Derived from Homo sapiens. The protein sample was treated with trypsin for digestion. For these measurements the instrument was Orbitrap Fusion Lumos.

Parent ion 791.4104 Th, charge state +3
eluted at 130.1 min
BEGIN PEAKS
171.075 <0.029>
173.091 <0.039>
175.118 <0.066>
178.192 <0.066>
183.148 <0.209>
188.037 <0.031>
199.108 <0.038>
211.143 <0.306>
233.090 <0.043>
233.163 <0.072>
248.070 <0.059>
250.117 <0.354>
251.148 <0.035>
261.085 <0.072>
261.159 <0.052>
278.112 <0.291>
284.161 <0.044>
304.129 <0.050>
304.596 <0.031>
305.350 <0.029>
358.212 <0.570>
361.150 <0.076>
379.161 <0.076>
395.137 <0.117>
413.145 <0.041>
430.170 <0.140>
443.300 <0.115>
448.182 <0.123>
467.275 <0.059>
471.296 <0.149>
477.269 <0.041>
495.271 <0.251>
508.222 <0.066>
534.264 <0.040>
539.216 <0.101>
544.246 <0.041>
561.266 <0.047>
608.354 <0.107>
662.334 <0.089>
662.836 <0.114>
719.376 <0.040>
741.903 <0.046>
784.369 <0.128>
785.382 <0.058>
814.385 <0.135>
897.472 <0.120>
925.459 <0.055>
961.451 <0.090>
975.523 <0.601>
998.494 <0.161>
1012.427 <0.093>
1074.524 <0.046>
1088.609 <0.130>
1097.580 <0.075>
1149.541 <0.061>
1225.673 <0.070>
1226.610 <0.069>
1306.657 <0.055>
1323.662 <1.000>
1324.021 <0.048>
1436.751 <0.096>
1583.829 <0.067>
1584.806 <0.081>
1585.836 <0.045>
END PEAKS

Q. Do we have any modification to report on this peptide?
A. No reportable modification.

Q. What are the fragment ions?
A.
- 1323.662: y12
- 358.212: int(PIF)
- 250.117: a2
- 278.112: b2
- 998.494: y9
- 471.296: int(IPIF)
- 784.369: y7
- 448.182: b4-H2O
- 897.472: y16(2+)
- 662.836: y12(2+) iso1
- 1436.751: y13
- 662.334: y12(2+)
- 379.161: b3
- 361.150: b3-H2O
- 1097.580: y10
- 261.085: b2-NH3
- 1226.610: y11
- 1583.829: y14
- 175.118: y1
- 1306.657: y12-NH3
- 561.266: b5-H2O

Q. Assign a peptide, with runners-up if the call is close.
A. NYTSIPIFLPEVTIGAHQTDR, 99%

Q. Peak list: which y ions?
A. y1, y7, y9, y10, y11, y12, y13, y14 and y16.

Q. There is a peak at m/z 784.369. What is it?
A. The peak at m/z 784.369 is y7: the last 7 residues (GAHQTDR), charge 1+.